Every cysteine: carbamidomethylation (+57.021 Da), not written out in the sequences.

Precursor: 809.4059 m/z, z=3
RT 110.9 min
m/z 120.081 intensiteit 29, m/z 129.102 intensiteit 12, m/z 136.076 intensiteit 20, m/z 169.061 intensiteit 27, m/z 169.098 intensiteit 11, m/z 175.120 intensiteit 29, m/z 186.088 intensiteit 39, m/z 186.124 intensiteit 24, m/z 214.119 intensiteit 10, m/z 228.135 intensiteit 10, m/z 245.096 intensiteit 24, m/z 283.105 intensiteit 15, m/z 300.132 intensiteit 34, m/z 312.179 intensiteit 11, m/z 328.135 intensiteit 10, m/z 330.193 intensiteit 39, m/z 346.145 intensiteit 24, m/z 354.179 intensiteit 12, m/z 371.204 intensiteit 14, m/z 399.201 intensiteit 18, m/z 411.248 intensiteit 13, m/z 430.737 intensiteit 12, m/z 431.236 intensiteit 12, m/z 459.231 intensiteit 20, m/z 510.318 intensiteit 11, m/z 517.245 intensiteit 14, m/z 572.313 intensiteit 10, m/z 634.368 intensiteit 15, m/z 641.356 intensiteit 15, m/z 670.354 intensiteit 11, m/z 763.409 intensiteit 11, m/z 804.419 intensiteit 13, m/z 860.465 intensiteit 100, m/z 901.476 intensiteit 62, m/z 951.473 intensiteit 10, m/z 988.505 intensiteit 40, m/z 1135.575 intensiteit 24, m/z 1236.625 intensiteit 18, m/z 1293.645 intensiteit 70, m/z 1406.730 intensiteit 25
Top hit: GQNVYPM(+15.99)TLLGTFSPYMVVHR (prob. 99%)
PTMs: oxidation on M7
Elemental formula: C110H168N28O30S2
Monoisotopic mass: 2425.1923 Da
Precursor mass error: +1.5 ppm
Explained intensity: 71%
Bond coverage: 15 of 20
Protein match: Alcohol dehydrogenase B (adhB, P9WQC7)
Residues: 129-149
Protein's organism: Mycobacterium tuberculosis
Observed mass: 2425.196 Da
Order not fixed by the main ion series: G1-Q2, Y5-L9
Fragment annotation:
120.08	imm. F
136.08	imm. Y
169.06	b2-NH3
175.12	y1
186.09	b2
186.12	internal NV-CO
214.12	internal NV
245.10	internal PM(+15.99)
283.11	b3-NH3
300.13	b3
312.18	y2
328.14	internal PM(+15.99)T-H2O
346.15	internal PM(+15.99)T
371.20	a4
399.20	b4
411.25	y3
459.23	internal PM(+15.99)TL
510.32	y4
572.31	internal PM(+15.99)TLL
641.36	y5
804.42	y6
901.48	y7
988.51	y8
1135.58	y9
1236.63	y10
1293.65	y11
1406.73	y12

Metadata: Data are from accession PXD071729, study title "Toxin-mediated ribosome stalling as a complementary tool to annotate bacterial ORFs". The sample was obtained from Mycobacterium tuberculosis H37Rv. Enzyme: trypsin. Which instrument? Orbitrap Eclipse.